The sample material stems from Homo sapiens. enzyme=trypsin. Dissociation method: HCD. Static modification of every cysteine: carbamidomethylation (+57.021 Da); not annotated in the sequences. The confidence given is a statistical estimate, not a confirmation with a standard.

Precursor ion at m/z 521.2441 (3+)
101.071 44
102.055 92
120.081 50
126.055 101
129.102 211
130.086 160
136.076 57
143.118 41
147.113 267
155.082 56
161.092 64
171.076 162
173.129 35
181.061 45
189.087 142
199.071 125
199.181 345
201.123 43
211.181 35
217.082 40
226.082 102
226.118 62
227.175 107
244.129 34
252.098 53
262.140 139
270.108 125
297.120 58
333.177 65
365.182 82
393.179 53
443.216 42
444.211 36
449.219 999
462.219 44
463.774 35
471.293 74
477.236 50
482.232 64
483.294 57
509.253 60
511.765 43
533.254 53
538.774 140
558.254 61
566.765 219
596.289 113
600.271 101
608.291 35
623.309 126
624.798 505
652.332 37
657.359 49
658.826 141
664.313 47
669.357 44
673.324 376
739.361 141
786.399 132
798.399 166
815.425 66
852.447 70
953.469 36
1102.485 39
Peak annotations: 449.219 -> y12+++, 624.798 -> y11++, 673.324 -> y12++, 147.113 -> y1+, 129.102 -> y1-H2O+, 130.086 -> y1-NH3+, 189.087 -> a2+, 538.774 -> y9++, 262.140 -> y2+, 270.108 -> int. PGD, 199.071 -> b2-H2O+, 596.289 -> y10++, 102.055 -> a1+, 482.232 -> y8++, 393.179 -> y3+, 664.313 -> y12-H2O++, 217.082 -> b2+, 244.129 -> y2-H2O+
Rank 1: ESPGDLTRSPEMDK, probability 99%
Elemental formula: C63H104N18O26S; Precursor mass error: +0.9 ppm; Intensity explained: 50%; Bonds covered: 8 of 13; Protein match: Zinc finger ZZ-type and EF-hand domain-containing protein 1 (ZZEF1, O43149); Location: 232-245; Protein's organism: Homo sapiens; Precursor neutral mass: 1560.710 Da